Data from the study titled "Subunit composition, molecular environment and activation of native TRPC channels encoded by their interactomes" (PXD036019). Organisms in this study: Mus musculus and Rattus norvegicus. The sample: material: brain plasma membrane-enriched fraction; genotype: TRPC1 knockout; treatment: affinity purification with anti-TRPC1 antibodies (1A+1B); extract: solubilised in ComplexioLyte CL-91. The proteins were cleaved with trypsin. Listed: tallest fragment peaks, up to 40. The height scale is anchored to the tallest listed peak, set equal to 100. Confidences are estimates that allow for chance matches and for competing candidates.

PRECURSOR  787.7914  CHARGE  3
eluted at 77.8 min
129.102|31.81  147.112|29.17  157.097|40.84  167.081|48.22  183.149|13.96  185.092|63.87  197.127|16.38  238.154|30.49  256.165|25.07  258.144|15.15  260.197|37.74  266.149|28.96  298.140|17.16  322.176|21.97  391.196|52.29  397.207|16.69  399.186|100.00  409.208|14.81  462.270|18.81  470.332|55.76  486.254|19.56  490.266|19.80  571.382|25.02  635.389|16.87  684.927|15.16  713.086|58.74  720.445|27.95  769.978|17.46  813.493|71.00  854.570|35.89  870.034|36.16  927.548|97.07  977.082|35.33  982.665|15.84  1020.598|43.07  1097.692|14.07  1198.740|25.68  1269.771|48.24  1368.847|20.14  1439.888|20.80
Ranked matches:
1. (pyro)-QLPSVDISVAVATDKGLITPIIK (confidence 99%)
Calculated mass: 2360.3567 Da | Precursor error: -1.8 ppm | Explained intensity: 87% | Backbone bonds with an ion: 18 of 22 | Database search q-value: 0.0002 | Protein match: Pyruvate dehydrogenase protein X component, mitochondrial (Pdhx, Q8BKZ9) | Protein positions: 357-379 | Protein's organism: Mus musculus | Residues the ladder does not order: Q1-L2, G16-I18, P20-I21
Fragment ions: {"PSVD internal": 399.186, "y18^2": 927.548, "y16^2": 813.493, "PS internal": 185.092, "y21^3": 713.086, "y4": 470.332, "b4-18": 391.196, "y12": 1269.771, "PS-18 internal": 167.081, "y20^2": 1020.598, "PS-28 internal": 157.097, "y2": 260.197, "y17^2": 870.034, "y8": 854.570, "y19^2": 977.082, "y1-18": 129.102, "y1": 147.112, "y14^2": 720.445, "y11": 1198.740, "y5": 571.382, "b3": 322.176, "y14": 1439.888, "y13": 1368.847, "b5-18": 490.266, "y15^2": 769.978, "y12^2": 635.389, "a2": 197.127, "y9": 982.665, "y13^2": 684.927, "SVA internal": 258.144, "b4": 409.208, "y10": 1097.692}